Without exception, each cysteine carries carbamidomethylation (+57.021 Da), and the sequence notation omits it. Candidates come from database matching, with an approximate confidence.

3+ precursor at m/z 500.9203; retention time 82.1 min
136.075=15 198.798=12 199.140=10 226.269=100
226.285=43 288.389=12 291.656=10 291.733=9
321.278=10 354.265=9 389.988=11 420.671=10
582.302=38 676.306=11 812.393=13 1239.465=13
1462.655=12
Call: VNAAGYIETPFYR 60%
Fragment annotation:
m/z 136.075: imm Y
m/z 291.656: y4^2+
m/z 582.302: y4
m/z 812.393: y6

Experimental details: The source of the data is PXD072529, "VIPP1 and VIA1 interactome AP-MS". The study covers Synechocystis sp. PCC 6803 and Chlamydomonas reinhardtii. Sample details: extract: co-immunoprecipitation eluate, in-gel trypsin digest. For digestion, trypsin was used. Fragmentation = HCD.